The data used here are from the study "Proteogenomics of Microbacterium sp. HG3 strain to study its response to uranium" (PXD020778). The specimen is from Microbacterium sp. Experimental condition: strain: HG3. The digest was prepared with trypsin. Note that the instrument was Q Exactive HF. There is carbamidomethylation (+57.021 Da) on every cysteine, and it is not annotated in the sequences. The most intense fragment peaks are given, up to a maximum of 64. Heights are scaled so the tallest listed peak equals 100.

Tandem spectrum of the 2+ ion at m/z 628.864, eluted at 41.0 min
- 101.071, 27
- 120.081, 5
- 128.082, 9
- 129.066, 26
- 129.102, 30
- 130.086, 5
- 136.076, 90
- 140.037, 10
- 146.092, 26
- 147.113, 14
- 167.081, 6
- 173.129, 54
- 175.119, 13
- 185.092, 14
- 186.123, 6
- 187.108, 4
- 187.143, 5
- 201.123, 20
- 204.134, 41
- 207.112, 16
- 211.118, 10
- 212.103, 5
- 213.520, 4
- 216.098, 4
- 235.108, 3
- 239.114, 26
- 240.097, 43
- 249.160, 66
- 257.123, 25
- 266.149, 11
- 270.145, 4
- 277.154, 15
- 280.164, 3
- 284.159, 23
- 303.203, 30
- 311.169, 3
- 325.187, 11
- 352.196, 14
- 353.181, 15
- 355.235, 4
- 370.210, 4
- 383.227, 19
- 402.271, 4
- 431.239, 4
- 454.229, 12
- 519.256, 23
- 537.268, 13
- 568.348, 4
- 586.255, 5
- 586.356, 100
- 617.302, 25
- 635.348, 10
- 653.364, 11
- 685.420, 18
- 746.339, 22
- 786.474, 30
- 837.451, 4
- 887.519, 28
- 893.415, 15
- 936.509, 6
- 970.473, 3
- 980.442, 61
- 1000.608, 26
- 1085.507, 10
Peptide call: QQLTTVPSVVGK - 99%
Modifications: none; Calculated monoisotopic mass: 1255.7136 Da; Explained intensity: 56%; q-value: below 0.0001
Matched peaks: y1 at 147.11, y2 at 204.13, y3 at 303.20, y4 at 402.27, y6 at 586.36, y7 at 685.42, y8 at 786.47, y9 at 887.52, y10 at 1000.61, b2 at 257.12, b3 at 370.21, y1-H2O at 129.10, y1-NH3 at 130.09, y2-H2O at 186.12, y2-NH3 at 187.11, y6-H2O at 568.35, b2-H2O at 239.11, b2-NH3 at 240.10, b3-H2O at 352.20, b3-NH3 at 353.18, b4-NH3 at 454.23, b6-H2O at 653.36, b8-H2O at 837.45, b9-H2O at 936.51, a1 at 101.07, internal PS-H2O at 167.08, internal TV-CO at 173.13, internal PS at 185.09, internal TV at 201.12, internal VPS-H2O at 266.15, internal VPS at 284.16, internal VPSV at 383.23
Likely co-fragmented peptide: YLSFEGENAAR (2+), giving y1 at 175.12, b2 at 277.15, y4 at 431.24, y6 at 617.30, y7 at 746.34, y8 at 893.42, y9 at 980.44